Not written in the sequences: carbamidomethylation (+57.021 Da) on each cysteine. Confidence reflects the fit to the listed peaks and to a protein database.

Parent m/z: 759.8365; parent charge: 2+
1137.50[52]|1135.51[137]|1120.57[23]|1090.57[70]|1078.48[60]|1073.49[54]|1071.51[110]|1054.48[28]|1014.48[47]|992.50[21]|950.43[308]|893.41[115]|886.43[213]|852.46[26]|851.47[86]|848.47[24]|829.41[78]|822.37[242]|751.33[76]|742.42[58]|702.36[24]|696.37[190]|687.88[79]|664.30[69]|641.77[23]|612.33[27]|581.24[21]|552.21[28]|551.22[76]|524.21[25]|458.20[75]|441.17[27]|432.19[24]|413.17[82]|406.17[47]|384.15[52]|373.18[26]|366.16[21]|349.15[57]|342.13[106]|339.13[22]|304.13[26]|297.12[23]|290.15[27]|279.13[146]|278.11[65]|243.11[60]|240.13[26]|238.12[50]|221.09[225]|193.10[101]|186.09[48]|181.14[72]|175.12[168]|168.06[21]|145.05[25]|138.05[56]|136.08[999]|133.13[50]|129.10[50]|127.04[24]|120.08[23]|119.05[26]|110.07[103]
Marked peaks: 175.12 y1 | 290.15 y2 | 551.22 y4 | 664.30 y5 | 822.37 y7 | 893.41 y8 | 950.43 y9 | 1135.51 y11 | 221.09 b2 | 384.15 b3 | 441.17 b4 | 373.18 y3-CH4SO | 829.41 y8-CH4SO | 886.43 y9-CH4SO | 1071.51 y11-CH4SO | 193.10 a2 | 751.33 p-NH3²⁺ | 186.09 internal GQ | 243.11 internal GQG | 278.11 internal GYG | 349.15 internal YGQ | 406.17 internal GYGQ | 136.08 immonium Y
Rank 1: YGYGQGAGTLNM(ox)DR (0.99)
Modifications: oxidation on M12
Formula: C63H95N19O23S
Calculated monoisotopic mass: 1517.6569 Da
Bond coverage: 10 of 13
Source protein: Cysteine and glycine-rich protein 2 (CSRP2, Q16527)
Residues: 71-84
Organism: Homo sapiens
Order taken from the database: Y1-G2, G8-T9, N11-M12

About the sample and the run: This one is from Homo sapiens. Recorded for this sample: strain: HCA2-hTert; material: primary fibroblasts; genotype: ATG5 knockout; treatment: heavy SILAC labeling (13C6 Arg, 13C6 Lys); time: 4 days of labeling; medium: SILAC MEM with 15% dialyzed FBS; setting: confluent quiescent culture; fraction: 4. How were the ions fragmented? By HCD.